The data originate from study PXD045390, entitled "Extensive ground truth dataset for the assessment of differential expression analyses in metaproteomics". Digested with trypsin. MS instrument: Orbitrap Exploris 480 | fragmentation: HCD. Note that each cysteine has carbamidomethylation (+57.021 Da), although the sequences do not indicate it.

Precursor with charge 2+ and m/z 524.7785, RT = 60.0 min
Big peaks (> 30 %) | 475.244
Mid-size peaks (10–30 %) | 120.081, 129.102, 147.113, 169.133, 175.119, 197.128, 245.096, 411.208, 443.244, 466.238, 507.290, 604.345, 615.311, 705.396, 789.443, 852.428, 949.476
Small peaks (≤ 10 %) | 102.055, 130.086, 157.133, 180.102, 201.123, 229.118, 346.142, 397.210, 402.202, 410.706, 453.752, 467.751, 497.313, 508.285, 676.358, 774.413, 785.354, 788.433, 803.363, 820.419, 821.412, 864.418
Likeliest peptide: VPM[+15.9949]TPGGFVK (0.99)
PTMs: oxidation on M3 | Bond coverage: 6 of 9 | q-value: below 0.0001 | Observed mass: 1047.542 Da
Annotation: 147.113 y1, 507.290 y5, 604.345 y6, 705.396 y7, 852.428 y8, 949.476 y9, 475.244 y9 2+, 197.128 b2, 129.102 y1-H2O, 130.086 y1-NH3, 788.433 y8-CH4SO, 443.244 y9-CH4SO 2+, 466.238 y9-H2O 2+, 169.133 a2, 245.096 internal PM[+15.9949], 346.142 internal PM[+15.9949]T, 120.081 immonium F